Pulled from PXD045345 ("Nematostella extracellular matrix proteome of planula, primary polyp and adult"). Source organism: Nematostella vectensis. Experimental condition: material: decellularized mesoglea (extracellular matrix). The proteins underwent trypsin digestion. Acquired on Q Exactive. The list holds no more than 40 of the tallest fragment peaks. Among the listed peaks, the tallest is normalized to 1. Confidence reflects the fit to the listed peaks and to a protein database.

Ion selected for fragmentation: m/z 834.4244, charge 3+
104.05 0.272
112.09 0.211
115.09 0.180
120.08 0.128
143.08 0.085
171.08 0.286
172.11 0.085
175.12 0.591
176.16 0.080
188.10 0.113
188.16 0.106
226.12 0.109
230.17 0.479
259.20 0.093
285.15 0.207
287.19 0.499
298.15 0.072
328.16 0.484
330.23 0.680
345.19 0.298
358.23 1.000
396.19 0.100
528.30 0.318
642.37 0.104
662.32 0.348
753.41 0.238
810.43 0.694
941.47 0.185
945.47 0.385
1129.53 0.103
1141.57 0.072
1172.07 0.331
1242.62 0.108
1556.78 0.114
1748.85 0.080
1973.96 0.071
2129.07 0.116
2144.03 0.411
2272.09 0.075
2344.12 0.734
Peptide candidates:
* (+229.16)-GAP(+15.99)GPQGMMGLTGRP(+15.99)GLP(+15.99)GFP(+15.99)GR (confidence 0.75)
* something unlisted (confidence 0.25)
Identified fragments:
104.05 0.272 "immonium M"
112.09 0.211 "immonium R-NH3"
115.09 0.180 "?"
120.08 0.128 "immonium F"
143.08 0.085 "int(P(+15.99)G-CO)"
171.08 0.286 "int(P(+15.99)G)"
172.11 0.085 "?"
175.12 0.591 "y(1)"
176.16 0.080 "?"
188.10 0.113 "?"
188.16 0.106 "?"
226.12 0.109 "int(PQ)"
230.17 0.479 "cleaved tag"
259.20 0.093 "a(1)"
285.15 0.207 "?"
287.19 0.499 "b(1)"
298.15 0.072 "?"
328.16 0.484 "y(3)-NH3"
330.23 0.680 "a(2)"
345.19 0.298 "y(3)"
358.23 1.000 "b(2)"
396.19 0.100 "int(P(+15.99)GPQ)"
528.30 0.318 "b(4)"
642.37 0.104 "?"
662.32 0.348 "y(6)"
753.41 0.238 "b(6)"
810.43 0.694 "b(7)"
941.47 0.185 "b(8)"
945.47 0.385 "y(9)"
1129.53 0.103 "b(10)"
1141.57 0.072 "y(11)-NH3"
1172.07 0.331 "?"
1242.62 0.108 "b(11)"
1556.78 0.114 "b(14)"
1748.85 0.080 "y(17)"
1973.96 0.071 "y(19)"
2129.07 0.116 "?"
2144.03 0.411 "y(21)"
2272.09 0.075 "?"
2344.12 0.734 "?"